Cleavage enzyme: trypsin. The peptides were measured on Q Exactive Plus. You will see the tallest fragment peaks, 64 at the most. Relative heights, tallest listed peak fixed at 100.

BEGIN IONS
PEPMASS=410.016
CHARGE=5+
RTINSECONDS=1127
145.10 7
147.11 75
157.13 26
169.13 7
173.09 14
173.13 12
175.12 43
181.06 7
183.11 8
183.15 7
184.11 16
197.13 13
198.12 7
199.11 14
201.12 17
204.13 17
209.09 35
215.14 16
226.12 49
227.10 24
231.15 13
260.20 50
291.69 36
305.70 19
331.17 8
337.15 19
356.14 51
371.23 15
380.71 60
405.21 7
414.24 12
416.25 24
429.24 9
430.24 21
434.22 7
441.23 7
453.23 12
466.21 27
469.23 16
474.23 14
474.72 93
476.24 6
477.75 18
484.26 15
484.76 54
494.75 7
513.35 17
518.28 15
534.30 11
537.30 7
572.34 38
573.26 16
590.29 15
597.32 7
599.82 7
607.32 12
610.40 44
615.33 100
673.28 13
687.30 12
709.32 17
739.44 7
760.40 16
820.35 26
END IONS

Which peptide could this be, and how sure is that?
{"KFENAKDDLQNKPEEIK": "99%"}

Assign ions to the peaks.
y1 147.11
y2 260.20
PEE internal 356.14
y3-H2O 371.23
b3 405.21
y7++ 429.24
b8-NH3++ 466.21
PEEI internal 469.23
b8++ 474.72
y8-H2O++ 484.26
y8-NH3++ 484.76
y4 518.28
b5-NH3 573.26
b5 590.29
y5-H2O 597.32
y10++ 607.32
y5 615.33

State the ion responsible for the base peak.
m/z 615.33 corresponds to y5, i.e. the last 5 residues (PEEIK), charge 1+.